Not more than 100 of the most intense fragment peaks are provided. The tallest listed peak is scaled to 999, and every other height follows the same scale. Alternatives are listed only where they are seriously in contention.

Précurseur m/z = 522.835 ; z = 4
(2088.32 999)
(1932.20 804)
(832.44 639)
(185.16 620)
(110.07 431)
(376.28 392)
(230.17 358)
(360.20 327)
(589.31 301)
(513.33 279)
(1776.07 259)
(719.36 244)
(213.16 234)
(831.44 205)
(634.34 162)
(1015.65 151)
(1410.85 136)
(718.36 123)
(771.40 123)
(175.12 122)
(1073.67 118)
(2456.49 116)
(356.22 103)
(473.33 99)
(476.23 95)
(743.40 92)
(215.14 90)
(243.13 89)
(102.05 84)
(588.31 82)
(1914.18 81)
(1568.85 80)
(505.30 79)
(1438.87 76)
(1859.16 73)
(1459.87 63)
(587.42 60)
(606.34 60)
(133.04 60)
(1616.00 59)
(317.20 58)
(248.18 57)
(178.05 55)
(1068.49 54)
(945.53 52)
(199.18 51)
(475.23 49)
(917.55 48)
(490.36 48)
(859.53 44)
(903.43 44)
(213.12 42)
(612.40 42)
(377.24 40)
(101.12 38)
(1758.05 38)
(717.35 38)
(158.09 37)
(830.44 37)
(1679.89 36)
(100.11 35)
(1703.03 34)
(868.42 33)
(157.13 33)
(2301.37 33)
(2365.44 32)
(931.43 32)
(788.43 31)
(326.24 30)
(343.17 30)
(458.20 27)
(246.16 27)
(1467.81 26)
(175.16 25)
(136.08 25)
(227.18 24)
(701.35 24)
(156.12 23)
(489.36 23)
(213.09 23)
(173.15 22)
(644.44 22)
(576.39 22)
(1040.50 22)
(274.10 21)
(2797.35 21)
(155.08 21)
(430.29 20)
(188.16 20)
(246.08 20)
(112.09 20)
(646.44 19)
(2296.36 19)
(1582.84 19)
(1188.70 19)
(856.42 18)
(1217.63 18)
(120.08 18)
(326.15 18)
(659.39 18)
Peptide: [TMT6plex]-SIK[TMT6plex]LDGK[TMT6plex]GEPK[TMT6plex] (prob. 90%)
Share of listed intensity explained: 23% | Bonds covered: 7 of 10 | Protein match: Ras GTPase-activating-like protein IQGAP2 (IQGAP2, Q13576) | Protein positions: 1461-1471 | Species: Homo sapiens | Residues the ladder does not order: K3-L4, G6-K7, G8-E9
Fragment ions: 102.05 imm(E), 230.17 cleaved tag, 317.20 b1, 376.28 y1, 430.29 b2, 473.33 y2, 659.39 y4, 1015.65 b5, 1073.67 y6, 1188.70 y7, 1616.00 b9, 2088.32 precursor

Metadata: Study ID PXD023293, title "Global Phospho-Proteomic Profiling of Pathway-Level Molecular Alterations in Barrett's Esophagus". The origin of the sample is Homo sapiens. Recorded for this sample: material: esophageal biopsy; multiplexed: Barrett's esophagus, paired adjacent normal and non-Barrett's control biopsies. Proteolysis was carried out with trypsin. Tandem mass spectra were obtained on Q Exactive HF-X. Multiply charged fragments may be listed at their singly charged m/z, since the data were charge-deconvoluted.